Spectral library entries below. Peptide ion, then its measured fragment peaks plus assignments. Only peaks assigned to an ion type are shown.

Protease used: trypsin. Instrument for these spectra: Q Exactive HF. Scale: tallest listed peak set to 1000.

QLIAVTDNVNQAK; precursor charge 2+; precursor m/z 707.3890
129.102 [549] (y1-H2O);
143.118 [152] (internal-AV-CO);
147.113 [130] (y1);
171.112 [94] (internal-AV);
185.127 [120] (internal-IA);
201.124 [127] (y2-NH3);
214.155 [1000] (a2);
217.082 [129] (internal-TD);
224.140 [446] (b2-H2O);
242.149 [608] (b2);
243.110 [118] (internal-NQ);
314.147 [146] (internal-NQA);
331.126 [94] (internal-TDN);
337.225 [118] (b3-H2O);
338.208 [431] (b3-NH3);
355.233 [228] (b3);
408.258 [131] (b4-H2O);
409.243 [195] (b4-NH3);
443.227 [127] (y4-NH3);
460.251 [390] (y4);
788.382 [204] (y7);
889.428 [395] (y8);
988.503 [140] (y9)
Confidence: confident